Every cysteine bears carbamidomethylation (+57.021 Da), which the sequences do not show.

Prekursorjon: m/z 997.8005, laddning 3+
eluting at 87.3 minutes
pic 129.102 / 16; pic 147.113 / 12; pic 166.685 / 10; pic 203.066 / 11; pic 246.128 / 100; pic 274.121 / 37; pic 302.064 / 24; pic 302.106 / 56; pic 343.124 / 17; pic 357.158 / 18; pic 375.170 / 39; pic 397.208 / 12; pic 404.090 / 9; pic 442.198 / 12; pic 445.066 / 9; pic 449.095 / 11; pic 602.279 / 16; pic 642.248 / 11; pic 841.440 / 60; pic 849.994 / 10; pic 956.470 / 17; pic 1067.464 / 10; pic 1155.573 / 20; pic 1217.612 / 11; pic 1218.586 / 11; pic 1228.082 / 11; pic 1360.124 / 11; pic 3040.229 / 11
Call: CLTYNQEDRPDVLTMAQDPYLAYSK
Confidence in the match: 0.90
Other contenders: n/a
PTMs: only the fixed ones
Calculated mass: 2990.3790 Da
Precursor error: +0.2 ppm
Precursor neutral mass: 2990.380 Da
Peaks accounted for:
  147.113 y1+
  397.208 y3+
  841.440 y7+
  956.470 y8+
  1155.573 y10+
  274.121 b2+
  375.170 b3+
  129.102 y1-H2O+
  1218.586 y21-H2O++
  357.158 b3-H2O+
  1067.464 b18-NH3++
  246.128 a2+

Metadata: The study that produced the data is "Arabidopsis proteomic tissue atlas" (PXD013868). The sample was sourced from Arabidopsis thaliana. Conditions of this sample: strain: Columbia-0; genotype: wild type. Protein cleavage by trypsin. Setup: Q Exactive HF, HCD.